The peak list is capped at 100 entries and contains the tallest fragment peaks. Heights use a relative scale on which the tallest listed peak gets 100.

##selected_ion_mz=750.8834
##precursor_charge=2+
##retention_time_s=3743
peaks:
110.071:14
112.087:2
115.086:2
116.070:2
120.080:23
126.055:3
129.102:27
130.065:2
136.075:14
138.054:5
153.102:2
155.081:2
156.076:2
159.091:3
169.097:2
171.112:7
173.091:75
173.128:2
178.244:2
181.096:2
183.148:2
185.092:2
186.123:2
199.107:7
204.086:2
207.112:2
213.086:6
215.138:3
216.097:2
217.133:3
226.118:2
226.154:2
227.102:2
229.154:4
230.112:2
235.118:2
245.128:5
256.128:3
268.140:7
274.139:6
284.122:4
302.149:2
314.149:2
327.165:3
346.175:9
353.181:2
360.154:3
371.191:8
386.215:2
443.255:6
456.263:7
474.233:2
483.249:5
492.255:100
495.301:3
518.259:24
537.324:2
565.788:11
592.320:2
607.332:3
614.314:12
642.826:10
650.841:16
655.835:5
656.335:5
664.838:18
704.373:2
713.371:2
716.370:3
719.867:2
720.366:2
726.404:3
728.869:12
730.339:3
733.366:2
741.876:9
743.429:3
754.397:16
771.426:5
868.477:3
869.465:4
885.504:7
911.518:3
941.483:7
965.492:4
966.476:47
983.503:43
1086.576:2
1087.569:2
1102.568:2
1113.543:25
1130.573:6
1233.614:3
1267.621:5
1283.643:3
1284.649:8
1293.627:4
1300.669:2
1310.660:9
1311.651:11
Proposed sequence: (-17.03)-QRIRSFPDFPTPG (confidence 0.99)
Molecular formula: C69H101N19O19 | Calculated monoisotopic mass: 1499.7521 Da | Mass error: +0.1 ppm | Explained intensity: 70% | Bond coverage: 9 of 12 | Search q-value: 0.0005 | Neutral mass: 1499.752 Da
Identified fragments: 112.087 [imm(R-17)], 120.080 [imm(F)], 155.081 [y2-18], 171.112 [internal PT-28], 173.091 [y2], 181.096 [internal PT-18], 185.092 [internal PD-28], 199.107 [internal PT], 213.086 [internal PD], 217.133 [internal FP-28], 245.128 [internal FP], 256.128 [y3-18], 268.140 [b2], 274.139 [y3], 346.175 [internal FPT], 353.181 [y4-18], 360.154 [internal FPD], 371.191 [y4], 386.215 [b6^2], 483.249 [b8-18^2], 492.255 [b8^2], 518.259 [y5], 537.324 [b4], 565.788 [b9^2], 607.332 [b5-17], 614.314 [b10^2], 655.835 [b11-18^2], 656.335 [b11-18^2 13C], 664.838 [b11^2], 713.371 [b12^2], 730.339 [y7], 741.876 [precursor-18^2], 743.429 [a6], 754.397 [b6-17], 771.426 [b6], 868.477 [b7], 965.492 [b8-18], 966.476 [b8-17], 983.503 [b8], 1102.568 [a9], 1113.543 [b9-17], 1130.573 [b9], 1233.614 [y11], 1310.660 [b11-18], 1311.651 [b11-17]

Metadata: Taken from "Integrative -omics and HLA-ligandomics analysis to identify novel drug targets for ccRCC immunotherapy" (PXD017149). Organism(s): Homo sapiens. Conditions of this sample: material: tumor tissue; clinical group: clear cell renal cell carcinoma; extract: HLA class II peptides (Tü39 and L243 immunoprecipitation). No protease was used to prepare these peptides. Run on LTQ Orbitrap, fragmented with HCD.